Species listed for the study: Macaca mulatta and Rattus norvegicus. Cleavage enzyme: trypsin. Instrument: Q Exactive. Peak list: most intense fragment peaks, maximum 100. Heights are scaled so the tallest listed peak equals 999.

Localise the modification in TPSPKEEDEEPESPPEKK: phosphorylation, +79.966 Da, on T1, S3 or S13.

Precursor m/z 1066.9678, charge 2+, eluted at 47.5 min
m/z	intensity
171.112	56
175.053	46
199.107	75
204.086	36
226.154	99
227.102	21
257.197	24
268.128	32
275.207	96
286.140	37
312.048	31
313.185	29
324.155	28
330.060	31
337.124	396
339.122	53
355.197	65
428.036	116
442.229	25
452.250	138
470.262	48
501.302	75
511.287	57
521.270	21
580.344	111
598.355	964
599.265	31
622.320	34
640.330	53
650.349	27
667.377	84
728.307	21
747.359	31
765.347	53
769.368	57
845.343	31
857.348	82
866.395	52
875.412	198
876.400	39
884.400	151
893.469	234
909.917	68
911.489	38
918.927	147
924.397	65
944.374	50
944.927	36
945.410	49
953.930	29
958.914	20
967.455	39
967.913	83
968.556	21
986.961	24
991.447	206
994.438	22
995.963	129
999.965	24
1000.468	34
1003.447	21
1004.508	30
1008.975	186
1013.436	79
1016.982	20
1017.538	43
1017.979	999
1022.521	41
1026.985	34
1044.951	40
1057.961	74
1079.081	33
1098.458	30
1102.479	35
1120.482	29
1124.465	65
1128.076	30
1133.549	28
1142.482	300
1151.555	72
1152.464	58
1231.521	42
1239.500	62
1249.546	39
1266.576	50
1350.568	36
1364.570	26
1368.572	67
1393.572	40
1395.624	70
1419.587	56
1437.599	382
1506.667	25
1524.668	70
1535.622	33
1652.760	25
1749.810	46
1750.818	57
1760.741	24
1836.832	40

Ion(s) b8 at 884.400, y8 at 991.447 and b10 at 1142.482: match for S13, no match for S3. The site that agrees with b8 at 884.400, y8 at 991.447 and b10 at 1142.482 is S13 and not T1. The modification sits at S13, so the peptide is TPSPKEEDEEPES(+79.97)PPEKK.

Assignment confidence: 99%
Peaks accounted for: 1017.979 precursor-H3PO4++ | 598.355 y5 | 1437.599 b13-H3PO4 | 1142.482 b10 | 893.469 y8-H3PO4 | 991.447 y8 | 875.412 y15-H3PO4++ | 884.400 b8 | 918.927 y16-H3PO4++ | 452.250 int(PPEK) | 580.344 y5-H2O | 226.154 int(PK) | 275.207 y2 | 667.377 y6-H3PO4 | 967.913 y16++ | 1013.436 b9 | 501.302 y4 | 199.107 b2 | 1057.961 precursor-H2O++ | 1151.555 y10-H3PO4 | 1524.668 y13-H3PO4 | 1395.624 y12-H3PO4 | 1368.572 b12 | 1124.465 b10-H2O | 924.397 y15++ | 355.197 int(PKE) | 1750.818 y15-H3PO4 M+1 | 511.287 b5 | 769.368 b7 | 171.112 a2 | 640.330 b6 | 765.347 y6 | 866.395 b8-H2O | 1266.576 y11-H3PO4 | 1749.810 y15-H3PO4 | 1231.521 y10-H2O | 1022.521 y9-H3PO4 | 1836.832 y16-H3PO4 | 967.455 y17-H3PO4++ | 1249.546 y10 | 286.140 b3 | 1350.568 b12-H2O | 944.927 b17-H3PO4++ | 1102.479 y9-H2O | 622.320 b6-H2O | 268.128 b3-H2O | 599.265 int(PKEED) | 313.185 int(SPK) | 1120.482 y9 | 324.155 int(PPE) | 1364.570 y11 | 442.229 int(SPKE) | 1652.760 y14-H3PO4 | 1760.741 b16-H3PO4 | 257.197 y2-H2O | 728.307 int(PKEEDE) | 227.102 int(EP) | 958.914 y16-H2O++